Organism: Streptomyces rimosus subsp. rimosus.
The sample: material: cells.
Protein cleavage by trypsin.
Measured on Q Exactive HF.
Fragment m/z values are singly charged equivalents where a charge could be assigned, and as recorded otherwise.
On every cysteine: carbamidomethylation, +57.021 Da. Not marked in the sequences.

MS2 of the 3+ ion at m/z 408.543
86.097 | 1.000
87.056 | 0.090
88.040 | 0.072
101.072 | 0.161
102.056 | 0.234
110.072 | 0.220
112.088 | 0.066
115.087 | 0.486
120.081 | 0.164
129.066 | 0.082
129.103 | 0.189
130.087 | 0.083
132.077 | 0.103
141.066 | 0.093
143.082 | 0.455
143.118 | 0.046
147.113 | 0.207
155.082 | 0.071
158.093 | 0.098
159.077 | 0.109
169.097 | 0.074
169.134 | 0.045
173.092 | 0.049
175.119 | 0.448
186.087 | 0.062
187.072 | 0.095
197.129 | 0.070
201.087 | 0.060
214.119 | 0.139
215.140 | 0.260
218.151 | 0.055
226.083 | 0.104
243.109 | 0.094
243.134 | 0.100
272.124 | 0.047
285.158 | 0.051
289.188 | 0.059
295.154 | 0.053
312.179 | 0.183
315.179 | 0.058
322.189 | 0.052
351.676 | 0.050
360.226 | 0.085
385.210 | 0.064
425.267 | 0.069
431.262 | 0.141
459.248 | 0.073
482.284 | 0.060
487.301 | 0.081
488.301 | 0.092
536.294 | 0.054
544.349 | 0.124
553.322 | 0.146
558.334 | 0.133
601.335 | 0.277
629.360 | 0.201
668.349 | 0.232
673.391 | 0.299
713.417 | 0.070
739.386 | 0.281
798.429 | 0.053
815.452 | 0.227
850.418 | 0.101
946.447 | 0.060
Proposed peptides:
1) LENQADQIHR [confident]
PTMs: none | Elemental formula: C50H82N18O18 | Calculated monoisotopic mass: 1222.6054 Da | Taxon: Streptomyces rimosus | Observed mass: 1222.607 Da
Ion assignments: 86.097 (imm. L/I), 87.056 (imm. N), 88.040 (imm. D), 101.072 (imm. Q), 102.056 (imm. E), 110.072 (imm. H), 112.088 (imm. R-NH3), 158.093 (y1-NH3), 175.119 (y1), 215.140 (a2), 243.134 (b2), 295.154 (y2-NH3), 312.179 (y2), 425.267 (y3), 536.294 (y4-NH3), 553.322 (y4), 668.349 (y5), 739.386 (y6), 850.418 (y7-NH3)